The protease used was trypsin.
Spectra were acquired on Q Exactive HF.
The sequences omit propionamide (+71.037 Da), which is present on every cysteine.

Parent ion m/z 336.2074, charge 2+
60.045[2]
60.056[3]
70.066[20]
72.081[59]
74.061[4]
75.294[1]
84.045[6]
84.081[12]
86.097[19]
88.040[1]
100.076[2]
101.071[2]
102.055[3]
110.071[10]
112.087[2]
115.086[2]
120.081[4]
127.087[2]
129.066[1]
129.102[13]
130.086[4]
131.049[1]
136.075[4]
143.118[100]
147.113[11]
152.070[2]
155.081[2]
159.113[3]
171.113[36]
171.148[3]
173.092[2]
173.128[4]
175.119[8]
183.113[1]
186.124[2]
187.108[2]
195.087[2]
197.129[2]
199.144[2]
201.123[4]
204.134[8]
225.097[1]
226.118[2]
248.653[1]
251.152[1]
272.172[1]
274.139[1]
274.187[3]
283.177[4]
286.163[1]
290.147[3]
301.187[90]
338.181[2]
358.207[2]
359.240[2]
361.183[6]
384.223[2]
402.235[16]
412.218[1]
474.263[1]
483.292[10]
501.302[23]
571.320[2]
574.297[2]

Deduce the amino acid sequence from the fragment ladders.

Precursor m/z 336.2074, charge 2+, neutral mass 670.400 Da.

y ions, from the C-terminus, starting at water plus a proton (19.018):
y1 147.113: +128.095 = K
y2 204.134: +57.021 = G
y3 301.187: +97.053 = P
y4 402.235: +101.048 = T
y5 501.302: +99.067 = V
What is left from the last y ion to MH+: 170.11 = a gap that may be A + V, or G + L/I (this step gives no order)

What the steps support is (170.11 Da)VTPGK; they leave the rest open.

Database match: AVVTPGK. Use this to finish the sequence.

AV weighs 170.106, for the gap of 170.11.
Total: 670.401 Da calculated, 670.400 Da from the precursor.

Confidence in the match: 99%
Assignments: 143.12 a2, 301.19 y3, 72.08 immonium V, 171.11 b2, 501.30 y5, 70.07 immonium P, 402.24 y4, 129.10 y1-H2O, 84.08 immonium K-NH3, 147.11 y1, 483.29 y5-H2O, 204.13 y2, 130.09 y1-NH3, 201.12 int. VT, 173.13 int. VT-CO, 283.18 y3-H2O, 74.06 immonium T, 171.15 int. VV-CO, 155.08 int. PG, 384.22 y4-H2O, 199.14 int. VV, 186.12 y2-H2O, 187.11 y2-NH3, 127.09 int. PG-CO, 251.15 y5 2+, 183.11 int. VT-H2O